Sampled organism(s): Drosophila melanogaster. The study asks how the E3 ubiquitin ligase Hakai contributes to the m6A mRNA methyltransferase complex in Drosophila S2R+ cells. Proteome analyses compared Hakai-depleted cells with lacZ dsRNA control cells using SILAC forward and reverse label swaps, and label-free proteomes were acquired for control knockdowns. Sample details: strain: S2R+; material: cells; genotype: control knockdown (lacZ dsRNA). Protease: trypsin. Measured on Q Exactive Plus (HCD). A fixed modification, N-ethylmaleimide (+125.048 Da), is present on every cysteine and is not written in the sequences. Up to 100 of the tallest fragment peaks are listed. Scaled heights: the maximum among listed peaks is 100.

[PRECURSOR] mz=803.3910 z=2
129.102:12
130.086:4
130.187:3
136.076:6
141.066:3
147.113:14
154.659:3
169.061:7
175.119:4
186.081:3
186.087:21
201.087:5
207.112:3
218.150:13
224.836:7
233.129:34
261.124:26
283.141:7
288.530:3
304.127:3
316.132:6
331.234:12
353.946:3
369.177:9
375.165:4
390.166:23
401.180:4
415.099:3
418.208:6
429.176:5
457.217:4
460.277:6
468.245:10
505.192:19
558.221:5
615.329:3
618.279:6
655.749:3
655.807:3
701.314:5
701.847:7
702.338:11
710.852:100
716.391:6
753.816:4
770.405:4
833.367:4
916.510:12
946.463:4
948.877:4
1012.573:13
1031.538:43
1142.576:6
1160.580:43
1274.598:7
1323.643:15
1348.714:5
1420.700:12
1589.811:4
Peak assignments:
m/z 129.102: y1-H2O
m/z 130.086: y1-NH3
m/z 136.076: imm Y
m/z 147.113: y1
m/z 169.061: b2-NH3
m/z 186.087: b2
m/z 218.150: y2
m/z 233.129: internal PY-CO
m/z 261.124: internal PY
m/z 283.141: b3
m/z 331.234: y3
m/z 375.165: internal NPY
m/z 390.166: internal PYE
m/z 429.176: b4-NH3
m/z 460.277: y4
m/z 505.192: internal PYED
m/z 558.221: b5-NH3
m/z 618.279: internal PYEDI
m/z 701.847: y12-H2O++
m/z 702.338: y12-NH3++
m/z 710.852: y12++
m/z 716.391: y6
m/z 916.510: y8
m/z 1031.538: y9
m/z 1142.576: y10-H2O
m/z 1160.580: y10
m/z 1323.643: y11
m/z 1420.700: y12
Possible peptides:
  ANPYEDISQQELAK, 0.99
Chemical formula: C69H108N18O26
Intensity explained: 77%
Cleavages seen: 10 of 13
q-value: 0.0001
Residues the ladder does not order: A1-N2, I7-S8